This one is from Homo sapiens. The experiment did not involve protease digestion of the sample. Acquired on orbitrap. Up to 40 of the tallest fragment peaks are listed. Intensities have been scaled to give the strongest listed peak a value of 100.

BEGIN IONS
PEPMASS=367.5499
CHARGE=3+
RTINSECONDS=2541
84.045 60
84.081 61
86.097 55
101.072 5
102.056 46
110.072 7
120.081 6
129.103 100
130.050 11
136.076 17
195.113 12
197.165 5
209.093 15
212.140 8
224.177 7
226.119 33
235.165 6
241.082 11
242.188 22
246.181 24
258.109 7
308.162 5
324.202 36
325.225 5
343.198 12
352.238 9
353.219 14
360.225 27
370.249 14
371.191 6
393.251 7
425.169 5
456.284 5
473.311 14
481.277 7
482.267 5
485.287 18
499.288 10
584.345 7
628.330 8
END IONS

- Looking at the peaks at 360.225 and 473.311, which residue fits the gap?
  The residue matching the gap of 113.086 is leucine or isoleucine (L/I), residue mass 113.084.

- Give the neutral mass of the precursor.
  The value is 1099.628 Da, the product of (m/z − 1.00728) and 3.

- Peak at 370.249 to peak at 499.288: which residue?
  Spacing 129.039 -> glutamate (E), residue mass 129.043.

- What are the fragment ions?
  y2 +KV at 246.181, y3 +N at 360.225, y4 +L at 473.311, b2 +KL at 242.188, b3 +Q at 370.249, b4 +E at 499.288, b5 +E at 628.330, y3-NH3 at 343.198, y4-NH3 at 456.284, y5-H2O at 584.345, b2-H2O at 224.177, b3-H2O at 352.238, b3-NH3 at 353.219, b4-H2O at 481.277, b4-NH3 at 482.267, LQE internal at 371.191, imm(E-H2O) at 84.045, imm(K-NH3) at 84.081, imm(L/I) at 86.097, imm(Q) at 101.072, imm(E) at 102.056

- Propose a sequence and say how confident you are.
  {"KLQEELNKV": "99%"}

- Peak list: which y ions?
  y2, y3 and y4.

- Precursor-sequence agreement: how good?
  Calculation gives m/z 367.5485, hence an error of +3.8 ppm.

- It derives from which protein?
  Hyaluronan mediated motility receptor (HMMR, O75330), residues 671 to 679.